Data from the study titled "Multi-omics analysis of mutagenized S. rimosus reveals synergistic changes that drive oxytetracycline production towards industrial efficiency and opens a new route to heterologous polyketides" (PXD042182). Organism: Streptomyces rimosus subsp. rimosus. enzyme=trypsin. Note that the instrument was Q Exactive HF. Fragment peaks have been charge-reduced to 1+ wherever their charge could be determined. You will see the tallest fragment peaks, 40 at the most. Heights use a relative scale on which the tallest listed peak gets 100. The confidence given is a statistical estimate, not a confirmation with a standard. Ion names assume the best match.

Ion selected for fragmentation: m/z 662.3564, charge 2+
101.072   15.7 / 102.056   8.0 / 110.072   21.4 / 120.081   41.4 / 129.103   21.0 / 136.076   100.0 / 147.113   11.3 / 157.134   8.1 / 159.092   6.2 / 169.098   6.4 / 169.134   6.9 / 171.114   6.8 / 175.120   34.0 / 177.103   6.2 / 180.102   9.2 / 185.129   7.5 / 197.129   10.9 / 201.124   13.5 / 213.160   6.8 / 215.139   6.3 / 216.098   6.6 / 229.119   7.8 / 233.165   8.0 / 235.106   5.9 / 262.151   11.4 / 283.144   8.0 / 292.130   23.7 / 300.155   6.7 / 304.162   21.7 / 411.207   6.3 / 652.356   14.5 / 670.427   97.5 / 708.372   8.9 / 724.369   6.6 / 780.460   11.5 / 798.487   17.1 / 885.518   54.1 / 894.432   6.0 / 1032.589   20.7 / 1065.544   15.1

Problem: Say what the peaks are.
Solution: 175.120 y1+ +R | 262.151 y2+ +S | 670.427 y6+ | 798.487 y7+ +Q | 885.518 y8+ +S | 1032.589 y9+ +F | 292.130 b3+ +AGY | 101.072 a2+ | 169.134 internal PV-CO | 197.129 internal PV | 213.160 internal VL | 216.098 internal SQ | 120.081 immonium F | 136.076 immonium Y

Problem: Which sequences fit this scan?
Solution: AGYFSQPVLVSR, probability 99%

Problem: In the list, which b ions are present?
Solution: b3.

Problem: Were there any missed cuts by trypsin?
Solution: Zero.